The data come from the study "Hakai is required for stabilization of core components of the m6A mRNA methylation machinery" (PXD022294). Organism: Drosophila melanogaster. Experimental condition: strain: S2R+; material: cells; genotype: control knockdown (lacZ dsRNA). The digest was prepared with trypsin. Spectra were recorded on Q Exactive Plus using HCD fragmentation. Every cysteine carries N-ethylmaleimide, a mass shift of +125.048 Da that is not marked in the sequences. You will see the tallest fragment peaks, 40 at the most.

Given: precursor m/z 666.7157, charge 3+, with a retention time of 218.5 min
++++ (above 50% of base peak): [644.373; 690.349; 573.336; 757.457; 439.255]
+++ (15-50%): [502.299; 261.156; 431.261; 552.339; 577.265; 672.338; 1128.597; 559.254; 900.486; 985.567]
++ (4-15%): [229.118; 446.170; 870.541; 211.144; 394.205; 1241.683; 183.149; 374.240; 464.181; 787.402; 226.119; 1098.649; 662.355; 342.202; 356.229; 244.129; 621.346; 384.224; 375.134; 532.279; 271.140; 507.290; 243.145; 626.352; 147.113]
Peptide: SASM[+15.9949]ALLPLLDLLAAAGINK
Match probability: 0.99
Mods: oxidation on M4
Formula: C89H156N22O27S
Backbone bonds with an ion: 15 of 19
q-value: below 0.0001
From protein: Zinc finger FYVE domain-containing protein (Sara, Q960V6)
Protein's organism: Drosophila melanogaster
Stretches of unproven order: S1-A5
Interpreted peaks: y1 147.113 | int. LP-CO 183.149 | int. LP 211.144 | int. LD 229.118 | y2-H2O 243.145 | y2-NH3 244.129 | y2 261.156 | int. AAAG 271.140 | int. LLD 342.202 | y3-H2O 356.229 | y3 374.240 | b4-H2O 375.134 | y4 431.261 | int. PLLD 439.255 | b5-H2O 446.170 | b5 464.181 | y5 502.299 | int. PLLDL 552.339 | b6-H2O 559.254 | y6 573.336 | b6 577.265 | b7-CH4SO 626.352 | y7 644.373 | a7 662.355 | b7-H2O 672.338 | b7 690.349 | y8 757.457 | b8 787.402 | y9 870.541 | b9 900.486 | y10 985.567 | y11 1098.649 | b11 1128.597 | b12 1241.683